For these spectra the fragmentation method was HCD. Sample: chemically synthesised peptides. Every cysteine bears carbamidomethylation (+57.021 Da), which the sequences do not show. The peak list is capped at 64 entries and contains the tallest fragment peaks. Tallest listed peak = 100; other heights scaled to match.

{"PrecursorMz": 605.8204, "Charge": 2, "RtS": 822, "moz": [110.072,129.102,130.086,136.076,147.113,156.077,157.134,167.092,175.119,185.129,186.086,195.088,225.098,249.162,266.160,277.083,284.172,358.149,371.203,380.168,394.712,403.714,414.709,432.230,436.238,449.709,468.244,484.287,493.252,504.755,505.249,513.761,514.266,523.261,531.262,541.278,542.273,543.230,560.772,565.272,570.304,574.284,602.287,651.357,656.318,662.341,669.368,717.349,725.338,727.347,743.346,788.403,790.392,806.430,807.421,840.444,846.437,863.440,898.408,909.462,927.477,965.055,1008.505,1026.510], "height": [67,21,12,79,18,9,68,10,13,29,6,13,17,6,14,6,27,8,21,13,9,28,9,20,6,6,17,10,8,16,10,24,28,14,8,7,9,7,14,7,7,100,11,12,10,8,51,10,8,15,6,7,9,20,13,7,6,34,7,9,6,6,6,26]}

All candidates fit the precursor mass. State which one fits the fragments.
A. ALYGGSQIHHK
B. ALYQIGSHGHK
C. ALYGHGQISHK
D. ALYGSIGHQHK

Answer C: ALYGHGQISHK.

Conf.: 0.99
Ion assignments:
147.113 y1
284.172 y2
371.203 y3
484.287 y4
669.368 y6
806.430 y7
403.714 y7++
863.440 y8
432.230 y8++
1026.510 y9
513.761 y9++
570.304 y10++
185.129 b2
542.273 b5
727.347 b7
840.444 b8
927.477 b9
129.102 y1-H2O
130.086 y1-NH3
266.160 y2-H2O
651.357 y6-H2O
394.712 y7-H2O++
1008.505 y9-H2O
504.755 y9-H2O++
505.249 y9-NH3++
909.462 b9-H2O
157.134 a2
167.092 int. GH-CO
186.086 int. GQ
195.088 int. GH
225.098 int. SH
358.149 int. YGH
380.168 int. GHGQ
110.072 imm. H
136.076 imm. Y
514.266 y9++ isotope